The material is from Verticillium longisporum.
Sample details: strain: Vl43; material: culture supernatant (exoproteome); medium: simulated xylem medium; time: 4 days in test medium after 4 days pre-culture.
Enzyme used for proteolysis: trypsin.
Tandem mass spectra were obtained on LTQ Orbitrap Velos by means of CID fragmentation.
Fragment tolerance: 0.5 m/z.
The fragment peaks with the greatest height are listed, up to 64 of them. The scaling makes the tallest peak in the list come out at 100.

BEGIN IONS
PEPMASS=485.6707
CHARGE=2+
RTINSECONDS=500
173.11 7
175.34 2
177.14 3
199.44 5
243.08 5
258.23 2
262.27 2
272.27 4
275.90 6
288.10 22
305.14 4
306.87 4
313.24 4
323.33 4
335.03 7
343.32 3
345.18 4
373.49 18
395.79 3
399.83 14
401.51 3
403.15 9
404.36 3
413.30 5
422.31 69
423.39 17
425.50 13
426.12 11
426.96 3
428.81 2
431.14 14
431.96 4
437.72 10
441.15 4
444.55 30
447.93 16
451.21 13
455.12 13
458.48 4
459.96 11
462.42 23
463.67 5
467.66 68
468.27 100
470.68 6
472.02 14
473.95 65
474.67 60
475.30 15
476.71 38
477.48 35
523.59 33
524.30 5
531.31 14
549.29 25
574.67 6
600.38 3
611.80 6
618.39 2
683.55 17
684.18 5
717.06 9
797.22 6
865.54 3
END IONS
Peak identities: y1 +R (175.34), y3 +SC(+57.02) (422.31), y4 +T (523.59), y5 +C(+57.02) (683.55), y6 2+ +D (399.83), b2 +DG (173.11), b3 +D (288.10), b5 +C(+57.02)T (549.29), b5-H2O (531.31), b6-H2O (618.39), precursor-H2O 2+ (476.71), y3 13C (423.39)
Match: DGDC(+57.02)TSC(+57.02)R
Confidence: weak, 55%
Next best: GDDC(+57.02)TSC(+57.02)R [weak, 45%]
Another sequence also explains some of the peaks.
Precursor neutral mass: 969.327 Da